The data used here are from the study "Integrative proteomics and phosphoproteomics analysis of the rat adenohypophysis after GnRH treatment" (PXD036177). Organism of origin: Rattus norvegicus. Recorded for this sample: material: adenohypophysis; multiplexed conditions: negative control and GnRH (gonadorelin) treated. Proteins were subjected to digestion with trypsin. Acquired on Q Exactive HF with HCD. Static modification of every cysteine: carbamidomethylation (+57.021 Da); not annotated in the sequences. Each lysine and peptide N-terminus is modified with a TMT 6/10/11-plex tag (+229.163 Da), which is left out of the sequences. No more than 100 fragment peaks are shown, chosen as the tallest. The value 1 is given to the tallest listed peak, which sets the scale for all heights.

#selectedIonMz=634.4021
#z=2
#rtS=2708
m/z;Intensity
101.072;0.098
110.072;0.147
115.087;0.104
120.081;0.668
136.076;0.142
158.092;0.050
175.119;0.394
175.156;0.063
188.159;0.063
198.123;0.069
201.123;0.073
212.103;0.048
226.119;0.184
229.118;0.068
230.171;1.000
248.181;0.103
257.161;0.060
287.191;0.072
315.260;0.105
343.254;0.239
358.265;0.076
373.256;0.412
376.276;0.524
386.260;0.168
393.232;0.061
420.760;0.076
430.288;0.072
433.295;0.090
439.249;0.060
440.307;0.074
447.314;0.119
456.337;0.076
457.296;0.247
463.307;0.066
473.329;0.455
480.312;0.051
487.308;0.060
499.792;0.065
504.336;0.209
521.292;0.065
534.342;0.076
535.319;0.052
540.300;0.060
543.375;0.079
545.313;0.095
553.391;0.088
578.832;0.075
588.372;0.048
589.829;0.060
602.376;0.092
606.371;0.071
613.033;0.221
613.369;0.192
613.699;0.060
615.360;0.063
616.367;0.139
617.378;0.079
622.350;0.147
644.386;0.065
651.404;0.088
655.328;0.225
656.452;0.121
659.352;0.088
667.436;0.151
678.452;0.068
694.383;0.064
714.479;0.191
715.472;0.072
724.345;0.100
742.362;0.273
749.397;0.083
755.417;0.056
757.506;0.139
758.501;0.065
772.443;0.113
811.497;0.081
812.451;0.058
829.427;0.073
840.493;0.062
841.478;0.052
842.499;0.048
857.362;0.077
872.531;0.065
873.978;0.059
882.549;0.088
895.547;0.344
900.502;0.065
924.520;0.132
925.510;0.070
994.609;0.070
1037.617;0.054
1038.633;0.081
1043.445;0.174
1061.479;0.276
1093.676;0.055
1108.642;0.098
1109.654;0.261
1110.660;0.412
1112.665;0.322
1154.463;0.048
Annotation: 175.119 = y1 +R | 373.256 = y3 +VV | 811.497 = y7 | 882.549 = y8 +A | 287.191 = b1 +G | 386.260 = b2 +V | 457.296 = b3 +A | 667.436 = b5 +PI | 895.547 = b7 +ID | 994.609 = b8 +V | 1093.676 = b9 +V | 158.092 = y1-NH3 | 257.161 = y2-NH3 | 358.265 = a2 | 230.171 = whole tag
ID: GVAPIIDVVR
Reliability: high, 99%
Chemical formula: C55[13C]4H103N14[15N]O15
Calculated mass: 1266.7863 Da
Share of listed intensity explained: 24%
Measured neutral mass: 1266.790 Da
Cleavage: one end was not made by the enzyme
Order taken from the database: P4-I5, I6-D7